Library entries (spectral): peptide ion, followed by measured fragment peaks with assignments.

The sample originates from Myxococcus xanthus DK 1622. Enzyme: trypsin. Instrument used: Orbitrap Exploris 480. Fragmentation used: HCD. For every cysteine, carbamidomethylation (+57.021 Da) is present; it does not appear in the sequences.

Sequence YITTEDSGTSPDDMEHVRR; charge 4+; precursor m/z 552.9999
250.163 11
258.109 7
277.155 18 = b2
293.161 17
294.145 29
311.172 39
317.195 7
378.204 6 = b3
385.518 32 = y9+++
397.736 43
401.191 12
414.219 22 = y6++
414.531 7 = y10+++
445.251 8
447.271 20
448.229 13
457.713 9
471.733 24 = y7++
472.559 16
495.236 6
495.799 32
507.248 7
529.244 16 = y8++
530.261 6
535.796 18
543.820 24
544.311 65
547.298 12
558.337 34
569.260 6 = y9-NH3++
577.772 92 = y9++
588.777 17
621.288 44 = y10++
644.287 10
652.807 14
657.405 44
664.326 8
671.813 19 = y11++
676.326 10
685.329 16
691.317 10 = y12-H2O++
700.324 20 = y12++
708.331 68
717.327 71
729.377 6
734.835 16 = y13-H2O++
743.843 10 = y13++
765.373 7
773.870 19
783.363 6
792.349 20 = b7-H2O
794.464 100
796.481 7
801.365 11
827.403 7
847.869 8
848.351 7
856.868 22 = y15-H2O++
865.867 8 = y15++
866.387 7
893.536 15
914.410 14
959.457 9
1013.490 7
Confidence in the match: secure

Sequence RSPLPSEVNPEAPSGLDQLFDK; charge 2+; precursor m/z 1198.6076
262.140 17 = y2
409.208 39 = y3
426.282 5 = a4
454.278 33 = b4
470.227 8 = int. PSGLD
522.295 19 = y4
523.291 6
598.284 8 = int. PSGLDQ
632.340 8 = y5-H2O
633.335 9 = y5-NH3
650.351 49 = y5
711.363 6
736.879 5
765.371 13 = y6
766.386 5
767.401 24 = b7
768.392 6
866.469 26 = b8
919.457 5
935.476 9 = y8
937.965 11 = b18++
973.465 18
980.517 80 = b9
994.510 8 = b19++
995.009 18 = b19++ iso1
1044.505 5
1068.045 6 = b20++
1068.543 10 = y20-NH3++
1101.576 5 = y10-H2O
1119.570 74 = y10
1125.568 21 = b21++
1177.105 5
1180.597 5
1184.119 6
1189.611 28 = prec-H2O++
1190.105 71 = prec-NH3++
1206.608 51 = b11
1249.660 11 = a12
1260.640 6 = b12-NH3
1270.609 9
1277.648 100 = b12
1416.711 39 = y13
1417.695 32
1418.721 8
1461.734 8 = b14
1519.743 5
1530.739 11 = y14
1629.824 6 = y15
1631.833 17 = b16
1632.864 13
1746.880 51 = b17
1747.859 41
1748.841 19
1874.927 12 = b18
1875.896 15
1942.935 10 = y18
1943.932 15 = y18 iso1
1988.032 20 = b19
1988.999 22
2135.200 6
2136.115 10
2136.995 5
2153.076 7 = y20
2251.127 6
Confidence in the match: secure

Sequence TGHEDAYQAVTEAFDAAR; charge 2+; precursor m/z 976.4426
267.109 18 = int. HE
278.125 12 = b3-H2O
296.135 75 = b3
317.193 51 = y3
345.139 6
382.137 10 = int. HED
397.184 13 = a4
425.178 60 = b4
432.221 20 = y4
522.193 12 = b5-H2O
540.205 54 = b5
565.235 7
579.289 18 = y5
583.248 12 = a6
593.231 19 = b6-H2O
611.242 80 = b6
650.327 34 = y6
706.334 6
744.294 5
746.313 15 = a7
748.284 5
756.293 10 = b7-H2O
774.306 73 = b7
779.369 25 = y7
791.336 9
819.417 8
880.417 97 = y8
884.348 7 = b8-H2O
888.410 7 = y16-H2O++
888.906 10 = y16-H2O++ iso1
897.411 85 = y16++
902.365 57 = b8
918.458 5
925.922 10 = y17++
945.420 7
954.932 8
955.406 7
959.390 9
967.439 43 = prec-H2O++
967.938 70 = prec-NH3++
973.402 47 = b9
978.478 10
979.485 65 = y9
1047.540 8
1050.522 100 = y10
1072.471 48 = b10
1146.586 6
1161.551 14 = y11-NH3
1173.527 7 = b11
1178.582 90 = y11
1284.532 7
1293.656 5
1302.561 11 = b12
1341.643 82 = y12
1343.633 15
1373.603 11 = b13
1412.682 46 = y13
1467.728 5
1468.733 7
1521.681 6
1527.710 65 = y14
1635.693 10 = b15
1656.756 50 = y15
1658.732 18
Confidence in the match: secure